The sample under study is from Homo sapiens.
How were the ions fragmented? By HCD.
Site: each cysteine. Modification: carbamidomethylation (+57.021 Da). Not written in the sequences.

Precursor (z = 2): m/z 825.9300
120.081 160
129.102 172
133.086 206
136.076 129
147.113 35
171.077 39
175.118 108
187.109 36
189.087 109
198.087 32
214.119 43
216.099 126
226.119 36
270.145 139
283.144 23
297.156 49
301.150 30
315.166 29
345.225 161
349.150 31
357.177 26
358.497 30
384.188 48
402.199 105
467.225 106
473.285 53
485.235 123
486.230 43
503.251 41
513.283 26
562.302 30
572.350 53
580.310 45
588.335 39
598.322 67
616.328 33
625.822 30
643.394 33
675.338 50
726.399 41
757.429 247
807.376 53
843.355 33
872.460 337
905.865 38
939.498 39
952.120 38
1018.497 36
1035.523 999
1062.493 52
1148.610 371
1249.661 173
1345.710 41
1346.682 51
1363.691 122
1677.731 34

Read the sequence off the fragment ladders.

Precursor m/z = 825.9300, charge = 2+, neutral mass = 1649.845 Da.

For the y series, read from the C-terminus and start from water plus a proton (19.018):
y1 175.118: +156.100 = R
y3 345.225: +170.107 = a gap consistent with A + V, or G + L/I
y4 473.285: +128.060 = Q
y5 572.350: +99.065 = V
y6 643.394: +71.044 = A
y7 757.429: +114.035 = N
y8 872.460: +115.031 = D
y9 1035.523: +163.063 = Y
y10 1148.610: +113.087 = L/I
y11 1249.661: +101.051 = T
y12 1363.691: +114.030 = N
Spacing between the final y ion and MH+: 287.16 = an open gap

b ions, from the N-terminus, starting at a proton (1.007):
b2 189.087: +188.080 = a gap consistent with G + M, or S + T
b4 402.199: +213.112 = a gap consistent with G + R, or N + V
b5 503.251: +101.052 = T
b6 616.328: +113.077 = L/I

Between the cleavages of b 189.087 and y 1363.691, by the precursor mass: 99.08 = V

These singly charged ions give only part of the sequence: <gap 188.080>VNTLYDNAVQ<gap 170.107>R. Any L could be I.

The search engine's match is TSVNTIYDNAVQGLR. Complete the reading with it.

TS accounts for the 188.080 gap (calc. 188.080).
GL accounts for the 170.107 gap (calc. 170.106).
Calculated mass 1649.837 Da; observed 1649.845 Da.

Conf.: very high, 99%
Annotation:
m/z 136.076: immonium Y
m/z 171.077: b2-H2O+
m/z 175.118: y1+
m/z 187.109: SV internal
m/z 189.087: b2+
m/z 198.087: NT-H2O internal
m/z 214.119: VN internal
m/z 216.099: NT internal
m/z 270.145: b3-H2O+
m/z 297.156: VNT-H2O internal
m/z 301.150: SVN internal
m/z 315.166: VNT internal
m/z 345.225: y3+
m/z 384.188: b4-H2O+
m/z 402.199: b4+
m/z 473.285: y4+
m/z 485.235: b5-H2O+
m/z 503.251: b5+
m/z 572.350: y5+
m/z 588.335: a6+
m/z 598.322: b6-H2O+
m/z 616.328: b6+
m/z 643.394: y6+
m/z 757.429: y7+
m/z 872.460: y8+
m/z 1018.497: y9-NH3+
m/z 1035.523: y9+
m/z 1062.493: b10-NH3+
m/z 1148.610: y10+
m/z 1249.661: y11+
m/z 1345.710: y12-H2O+
m/z 1346.682: y12-NH3+
m/z 1363.691: y12+